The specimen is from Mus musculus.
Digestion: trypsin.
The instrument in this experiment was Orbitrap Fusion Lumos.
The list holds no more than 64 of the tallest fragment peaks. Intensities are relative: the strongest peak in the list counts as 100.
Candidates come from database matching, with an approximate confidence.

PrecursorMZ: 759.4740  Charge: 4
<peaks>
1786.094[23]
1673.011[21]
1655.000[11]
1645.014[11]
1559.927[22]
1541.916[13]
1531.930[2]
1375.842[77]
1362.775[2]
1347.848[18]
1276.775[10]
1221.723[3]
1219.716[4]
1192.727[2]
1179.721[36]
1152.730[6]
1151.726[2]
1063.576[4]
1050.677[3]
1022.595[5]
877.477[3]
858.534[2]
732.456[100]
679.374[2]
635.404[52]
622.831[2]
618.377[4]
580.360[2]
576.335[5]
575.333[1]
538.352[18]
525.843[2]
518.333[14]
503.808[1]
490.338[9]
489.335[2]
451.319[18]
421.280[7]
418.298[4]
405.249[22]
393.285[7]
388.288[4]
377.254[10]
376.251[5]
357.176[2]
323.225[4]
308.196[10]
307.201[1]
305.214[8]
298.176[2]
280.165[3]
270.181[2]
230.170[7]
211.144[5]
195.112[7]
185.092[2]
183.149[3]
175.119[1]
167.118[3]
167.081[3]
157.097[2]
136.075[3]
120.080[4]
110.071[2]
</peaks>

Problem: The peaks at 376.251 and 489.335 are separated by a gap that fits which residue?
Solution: They sit 113.084 apart, and that matches leucine or isoleucine (L/I) (residue mass 113.084).

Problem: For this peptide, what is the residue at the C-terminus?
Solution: Lysine, written K.

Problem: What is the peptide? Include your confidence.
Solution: [+304.2071]-ALEK[+304.2071]EPVPSILPPPLIPPSK[+304.2071]
Probability correct: 99%

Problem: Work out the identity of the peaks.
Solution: {"internal-PS-CO": 157.097, "internal-PS-H2O": 167.081, "internal-PP-CO": 167.118, "internal-LP-CO": 183.149, "internal-PS": 185.092, "internal-PP": 195.112, "internal-LP": 211.144, "internal-PSI-H2O": 280.165, "internal-PSI": 298.176, "cleaved tag": 305.214, "internal-LPP": 308.196, "b1": 376.251, "internal-LPPP": 405.249, "internal-ILPP": 421.280, "y1": 451.319, "b2": 489.335, "internal-PPPLI": 518.333, "b4++": 525.843, "y2": 538.352, "b3": 618.377, "y3": 635.404, "y4": 732.456, "b4": 1050.677, "a5": 1151.726, "y8": 1152.730, "b5": 1179.721, "b6": 1276.775, "a7": 1347.848, "b7": 1375.842, "a9": 1531.930, "b9-H2O": 1541.916, "b9": 1559.927, "a10": 1645.014, "b10-H2O": 1655.000, "b10": 1673.011, "b11": 1786.094}

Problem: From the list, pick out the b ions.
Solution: b1, b2, b3, b4, b5, b6, b7, b9, b10 and b11.

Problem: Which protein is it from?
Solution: Epidermal growth factor receptor substrate 15-like 1 (Eps15l1, Q60902), residues 194 to 213.

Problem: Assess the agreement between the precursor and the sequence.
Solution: +0.2 ppm, based on a calculated m/z of 759.4739.

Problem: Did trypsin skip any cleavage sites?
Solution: 1; cleavage was missed after K4.